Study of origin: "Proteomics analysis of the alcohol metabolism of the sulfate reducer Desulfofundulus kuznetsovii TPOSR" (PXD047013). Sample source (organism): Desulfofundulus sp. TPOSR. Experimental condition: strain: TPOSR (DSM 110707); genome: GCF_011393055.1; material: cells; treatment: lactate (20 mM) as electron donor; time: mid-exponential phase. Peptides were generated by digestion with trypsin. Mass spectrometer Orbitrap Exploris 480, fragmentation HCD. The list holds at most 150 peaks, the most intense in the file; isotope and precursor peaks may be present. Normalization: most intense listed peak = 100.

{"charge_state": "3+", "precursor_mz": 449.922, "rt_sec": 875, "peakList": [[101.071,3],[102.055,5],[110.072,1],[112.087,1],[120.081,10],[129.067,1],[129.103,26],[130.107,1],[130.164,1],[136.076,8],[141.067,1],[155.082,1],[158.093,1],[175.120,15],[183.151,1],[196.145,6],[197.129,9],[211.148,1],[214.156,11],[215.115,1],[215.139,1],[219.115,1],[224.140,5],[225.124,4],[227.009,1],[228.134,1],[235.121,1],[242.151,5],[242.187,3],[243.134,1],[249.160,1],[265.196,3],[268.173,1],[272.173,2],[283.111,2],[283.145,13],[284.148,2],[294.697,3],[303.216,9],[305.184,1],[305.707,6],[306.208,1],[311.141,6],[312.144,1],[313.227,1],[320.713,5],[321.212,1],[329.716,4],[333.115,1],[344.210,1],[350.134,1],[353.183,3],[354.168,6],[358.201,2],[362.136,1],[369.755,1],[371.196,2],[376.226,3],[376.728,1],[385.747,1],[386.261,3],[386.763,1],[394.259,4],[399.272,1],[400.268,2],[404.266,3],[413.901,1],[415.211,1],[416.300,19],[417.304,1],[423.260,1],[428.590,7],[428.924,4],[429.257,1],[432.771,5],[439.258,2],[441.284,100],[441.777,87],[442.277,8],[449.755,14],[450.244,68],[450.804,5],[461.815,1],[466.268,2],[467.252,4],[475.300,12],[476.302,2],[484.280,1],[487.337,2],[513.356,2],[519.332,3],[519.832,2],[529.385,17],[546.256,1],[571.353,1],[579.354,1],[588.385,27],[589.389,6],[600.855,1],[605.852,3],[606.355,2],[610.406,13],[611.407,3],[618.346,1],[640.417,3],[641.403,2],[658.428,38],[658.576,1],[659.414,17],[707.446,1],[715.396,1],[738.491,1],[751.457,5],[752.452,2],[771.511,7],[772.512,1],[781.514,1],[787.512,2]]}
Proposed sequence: M[+15.9949]YDALKPIKPR - probable
PTMs: oxidation on M1
Formula: C61H102N16O16S
Monoisotopic mass: 1346.7380 Da
Share of listed intensity explained: 10%
Bonds covered: 8 of 10
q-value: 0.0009
Protein match: Transcriptional regulator, GntR family (SAMN02745219_01077, A0A1M6E072)
Position in protein: 1-11
Fragment annotation:
mz,ion
112.09,R-NH3 immonium
136.08,Y immonium
158.09,y1-NH3+
175.12,y1+
272.17,y2+
283.11,a2+
305.71,y5++
306.21,y5++ M+1
362.14,b3-CH4SO+
369.76,y6++
400.27,y3+
428.59,precursor-CH4SO+++
428.92,precursor-CH4SO+++ M+1
429.26,precursor-CH4SO+++ M+2
461.82,y8++
513.36,y4+
519.33,y9++
519.83,y9++ M+1
546.26,b5-CH4SO+
610.41,y5+
611.41,y5+ M+1